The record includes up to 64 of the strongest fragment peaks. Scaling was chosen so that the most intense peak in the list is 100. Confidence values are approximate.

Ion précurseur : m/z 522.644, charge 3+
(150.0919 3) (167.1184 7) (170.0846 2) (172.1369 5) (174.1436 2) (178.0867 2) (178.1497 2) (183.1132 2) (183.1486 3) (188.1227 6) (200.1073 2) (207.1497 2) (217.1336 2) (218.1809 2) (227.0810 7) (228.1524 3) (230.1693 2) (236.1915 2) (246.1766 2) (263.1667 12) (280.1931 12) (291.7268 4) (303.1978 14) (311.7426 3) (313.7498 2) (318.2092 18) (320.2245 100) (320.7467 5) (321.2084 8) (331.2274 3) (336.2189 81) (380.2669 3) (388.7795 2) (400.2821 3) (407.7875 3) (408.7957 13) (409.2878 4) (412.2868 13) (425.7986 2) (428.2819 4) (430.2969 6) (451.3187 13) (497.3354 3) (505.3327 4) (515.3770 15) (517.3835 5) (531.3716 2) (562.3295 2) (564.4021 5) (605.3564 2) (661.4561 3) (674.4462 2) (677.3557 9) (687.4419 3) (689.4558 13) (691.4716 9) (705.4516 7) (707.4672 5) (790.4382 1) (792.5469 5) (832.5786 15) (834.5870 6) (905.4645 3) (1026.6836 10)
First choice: (tmtpro)-WADLDPLK(tmtpro)
How sure: high, 90%
Modifications: a TMTpro tag on the N-terminus and a TMTpro tag on K8 | Theoretical neutral mass: 1564.9110 Da | Intensity explained: 8% | Cleavages seen: 6 of 7 | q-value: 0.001
Peak annotations: 451.3187 y1, 677.3557 b3, 564.4021 y2, 905.4645 b5, 661.4561 y3, 331.2274 y3²⁺, 562.3295 b2, 790.4382 b4

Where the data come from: Protein cleavage by trypsin. Spectrometer: Orbitrap Exploris 480. Peaks come from MaxQuant's processed lists, in which most multiply charged fragments are given as 1+.